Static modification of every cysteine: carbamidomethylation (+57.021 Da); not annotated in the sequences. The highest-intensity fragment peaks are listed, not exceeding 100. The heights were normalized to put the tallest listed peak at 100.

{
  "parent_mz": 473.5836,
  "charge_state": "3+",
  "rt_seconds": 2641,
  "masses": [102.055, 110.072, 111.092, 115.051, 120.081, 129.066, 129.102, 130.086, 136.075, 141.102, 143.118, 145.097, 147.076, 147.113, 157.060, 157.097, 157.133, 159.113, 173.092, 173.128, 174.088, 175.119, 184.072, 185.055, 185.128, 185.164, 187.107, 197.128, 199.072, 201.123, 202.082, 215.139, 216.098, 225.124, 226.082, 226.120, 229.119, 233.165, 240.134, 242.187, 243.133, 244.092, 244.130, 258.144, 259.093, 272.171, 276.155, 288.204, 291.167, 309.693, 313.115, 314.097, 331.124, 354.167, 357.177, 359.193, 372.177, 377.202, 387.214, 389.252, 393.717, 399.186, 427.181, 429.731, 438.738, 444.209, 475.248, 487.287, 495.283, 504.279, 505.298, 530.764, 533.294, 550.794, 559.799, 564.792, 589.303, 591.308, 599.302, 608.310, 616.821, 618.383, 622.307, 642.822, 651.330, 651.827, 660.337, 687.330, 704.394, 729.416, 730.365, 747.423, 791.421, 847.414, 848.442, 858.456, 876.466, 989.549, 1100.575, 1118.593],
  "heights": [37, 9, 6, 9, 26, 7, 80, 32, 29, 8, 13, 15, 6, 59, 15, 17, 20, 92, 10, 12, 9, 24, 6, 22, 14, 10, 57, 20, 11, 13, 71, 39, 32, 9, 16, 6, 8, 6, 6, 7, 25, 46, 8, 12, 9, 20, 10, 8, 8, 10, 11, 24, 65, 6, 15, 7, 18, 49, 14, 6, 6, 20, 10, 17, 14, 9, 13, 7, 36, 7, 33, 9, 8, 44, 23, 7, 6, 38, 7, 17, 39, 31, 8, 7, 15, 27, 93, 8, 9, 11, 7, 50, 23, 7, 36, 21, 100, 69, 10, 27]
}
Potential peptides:
  VSNELEELKTEK: very strong
Mods: none
Monoisotopic mass: 1417.7300 Da
Intensity explained: 69%
Backbone bonds with an ion: 11 of 11
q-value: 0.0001
Source protein: Uncharacterized protein (AXG93_4751s1330, A0A176VHF4)
Organism: Marchantia polymorpha
Measured neutral mass: 1417.729 Da
Residues the ladder does not order: none
Identified fragments:
| m/z | ion |
|---|---|
| 102.06 | immonium E |
| 129.10 | y1-18 |
| 130.09 | y1-17 |
| 147.11 | y1 |
| 159.11 | a2 |
| 174.09 | int SN-28 |
| 184.07 | int SN-18 |
| 187.11 | b2 |
| 202.08 | int SN |
| 215.14 | int EL-28 |
| 216.10 | int NE-28 |
| 225.12 | int EL-18 |
| 226.08 | int NE-18 |
| 242.19 | int LK |
| 243.13 | int EL |
| 244.09 | int NE |
| 258.14 | y2-18 |
| 259.09 | int EE |
| 276.16 | y2 |
| 309.69 | y5^2 |
| 313.12 | int SNE-18 |
| 331.12 | int SNE |
| 354.17 | int ELE-18 |
| 357.18 | int NEL |
| 359.19 | y3-18 |
| 372.18 | int ELE |
| 377.20 | y3 |
| 429.73 | y7-18^2 |
| 438.74 | y7^2 |
| 444.21 | int SNEL |
| 487.29 | y4-18 |
| 495.28 | y8^2 |
| 505.30 | y4 |
| 550.79 | y9-18^2 |
| 559.80 | y9^2 |
| 608.31 | y10-17^2 |
| 616.82 | y10^2 |
| 618.38 | y5 |
| 651.33 | y11-18^2 |
| 651.83 | y11-17^2 |
| 660.34 | y11^2 |
| 729.42 | y6-18 |
| 747.42 | y6 |
| 858.46 | y7-18 |
| 876.47 | y7 |
| 989.55 | y8 |
| 1100.58 | y9-18 |
| 1118.59 | y9 |

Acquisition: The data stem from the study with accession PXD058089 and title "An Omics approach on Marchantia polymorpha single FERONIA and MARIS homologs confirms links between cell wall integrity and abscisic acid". The biological material was derived from Marchantia polymorpha. Sample details: run type: fraction series; material: thallus with rhizoids; pooled conditions: Tak-1, Tak-2, Mpfer-1, Mpmri-1; extract: strong cation exchange fractionation; fraction: SCX fraction 7. Protease used: trypsin. Spectra were acquired by HCD fragmentation; the instrument was Q Exactive Plus.